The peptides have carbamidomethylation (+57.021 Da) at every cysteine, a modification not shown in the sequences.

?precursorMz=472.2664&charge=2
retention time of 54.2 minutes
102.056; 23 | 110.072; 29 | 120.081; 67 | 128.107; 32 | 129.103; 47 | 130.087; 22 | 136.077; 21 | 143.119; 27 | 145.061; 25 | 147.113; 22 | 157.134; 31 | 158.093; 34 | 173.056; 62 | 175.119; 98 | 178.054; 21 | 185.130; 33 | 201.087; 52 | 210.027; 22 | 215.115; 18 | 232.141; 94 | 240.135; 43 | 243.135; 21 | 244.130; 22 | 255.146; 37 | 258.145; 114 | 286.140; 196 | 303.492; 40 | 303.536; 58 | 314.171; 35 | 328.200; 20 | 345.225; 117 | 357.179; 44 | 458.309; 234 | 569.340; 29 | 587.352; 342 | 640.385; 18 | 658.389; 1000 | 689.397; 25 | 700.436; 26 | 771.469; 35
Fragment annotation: 102.056 Imm-E, 145.061 a(2), 157.134 IA-CO internal, 158.093 y(1)-NH3, 173.056 b(2), 175.119 y(1), 185.130 IA internal, 201.087 AE internal, 215.115 y(2)-NH3, 232.141 y(2), 243.135 EL internal, 258.145 a(3), 286.140 b(3), 314.171 IAE internal, 328.200 y(3)-NH3, 345.225 y(3), 357.179 b(4), 458.309 y(4), 569.340 y(5)-H2O, 587.352 y(5), 640.385 y(6)-H2O, 658.389 y(6), 771.469 y(7)
Top hit: DGIAELLGR
Reliability: firm, 99%
Precursor error: +5.1 ppm
Bond coverage: 7 of 8
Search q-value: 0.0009
Precursor neutral mass: 942.518 Da
Order taken from the database: D1-G2

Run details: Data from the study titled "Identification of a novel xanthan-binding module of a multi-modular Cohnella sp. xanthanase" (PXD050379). The biological material was derived from Cohnella sp. Conditions of this sample: strain: 56 VKM B-36720; genome: JAZDQE000000000; material: culture supernatant (secretome); extract: in-gel tryptic digest. Proteins were proteolysed with trypsin. Fragmentation was carried out by HCD, with Q Exactive HF as the instrument.